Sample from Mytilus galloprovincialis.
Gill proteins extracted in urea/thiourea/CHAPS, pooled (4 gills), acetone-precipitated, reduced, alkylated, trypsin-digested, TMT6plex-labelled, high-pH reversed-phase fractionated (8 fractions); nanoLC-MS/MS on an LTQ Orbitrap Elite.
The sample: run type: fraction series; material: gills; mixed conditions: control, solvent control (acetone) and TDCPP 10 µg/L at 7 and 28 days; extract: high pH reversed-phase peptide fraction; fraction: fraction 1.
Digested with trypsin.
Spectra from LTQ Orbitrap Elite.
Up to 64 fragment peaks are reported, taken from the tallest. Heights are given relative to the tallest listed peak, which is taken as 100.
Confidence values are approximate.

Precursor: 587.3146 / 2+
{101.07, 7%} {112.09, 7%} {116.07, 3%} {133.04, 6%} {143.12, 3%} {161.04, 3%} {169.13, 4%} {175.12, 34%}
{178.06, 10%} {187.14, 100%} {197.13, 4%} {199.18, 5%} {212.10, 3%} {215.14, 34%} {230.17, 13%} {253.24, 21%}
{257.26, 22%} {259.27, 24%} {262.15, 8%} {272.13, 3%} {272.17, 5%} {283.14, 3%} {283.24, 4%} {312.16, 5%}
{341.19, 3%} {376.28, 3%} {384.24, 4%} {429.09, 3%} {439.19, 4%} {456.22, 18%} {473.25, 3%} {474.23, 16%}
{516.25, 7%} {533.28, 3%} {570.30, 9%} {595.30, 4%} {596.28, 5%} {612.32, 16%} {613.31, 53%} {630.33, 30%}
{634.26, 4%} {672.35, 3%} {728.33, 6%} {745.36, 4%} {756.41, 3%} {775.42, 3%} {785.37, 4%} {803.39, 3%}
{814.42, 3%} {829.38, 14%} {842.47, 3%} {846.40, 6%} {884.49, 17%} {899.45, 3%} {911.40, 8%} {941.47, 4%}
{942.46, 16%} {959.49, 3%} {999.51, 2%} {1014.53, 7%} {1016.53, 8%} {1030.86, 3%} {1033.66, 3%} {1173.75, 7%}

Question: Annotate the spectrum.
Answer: 175.12 is y1 +R | 533.28 is y4 +SRD | 630.33 is y5 +P | 745.36 is y6 +D | 846.40 is y7 +T | 959.49 is y8 +L | 215.14 is b2 +TL | 884.49 is b8 | 999.51 is b9 +D | 272.13 is y2-H2O | 516.25 is y4-NH3 | 612.32 is y5-H2O | 613.31 is y5-NH3 | 728.33 is y6-NH3 | 829.38 is y7-NH3 | 941.47 is y8-H2O | 942.46 is y8-NH3 | 197.13 is b2-H2O | 187.14 is a2 | 341.19 is PSR internal | 456.22 is DPSR internal | 112.09 is imm. R-NH3

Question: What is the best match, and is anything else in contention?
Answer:
1. TLLTDPSRDR | 0.99

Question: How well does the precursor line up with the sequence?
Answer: The m/z calculates to 587.3148, so the error is -0.3 ppm.

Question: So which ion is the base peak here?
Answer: It is a2 at m/z 187.14: the first 2 residues (TL), charge 1+, minus CO.

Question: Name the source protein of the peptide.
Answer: Uncharacterized protein (MGAL_10B077959, A0A8B6D786), residues 31 to 40.